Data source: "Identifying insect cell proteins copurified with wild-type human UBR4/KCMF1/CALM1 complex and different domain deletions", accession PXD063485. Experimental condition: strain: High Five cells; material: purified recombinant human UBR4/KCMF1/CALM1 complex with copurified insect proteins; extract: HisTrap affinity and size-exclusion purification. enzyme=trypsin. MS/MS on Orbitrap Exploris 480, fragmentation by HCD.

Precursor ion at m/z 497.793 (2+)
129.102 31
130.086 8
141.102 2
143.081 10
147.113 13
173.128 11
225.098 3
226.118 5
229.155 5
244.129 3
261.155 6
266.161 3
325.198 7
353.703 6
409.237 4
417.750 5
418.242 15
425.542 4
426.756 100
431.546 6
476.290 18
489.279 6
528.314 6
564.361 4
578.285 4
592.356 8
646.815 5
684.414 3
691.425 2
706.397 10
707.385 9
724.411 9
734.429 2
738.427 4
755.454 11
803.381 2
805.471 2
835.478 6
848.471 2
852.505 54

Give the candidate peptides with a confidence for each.
[Carbamyl]-VPARPGLNK
Match confidence: 85%

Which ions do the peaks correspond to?
426.756 is y8^2, 852.505 is y8, 129.102 is y1-18, 418.242 is y8-17^2, 147.113 is y1, 755.454 is y7, 143.081 is b1, 592.356 is internal PARPGL, 130.086 is y1-17, 325.198 is internal PAR, 261.155 is y2, 835.478 is y8-17, 528.314 is y5, 489.279 is precursor-17^2, 738.427 is y7-17, 244.129 is y2-17, 684.414 is y6, 848.471 is b8, 734.429 is b7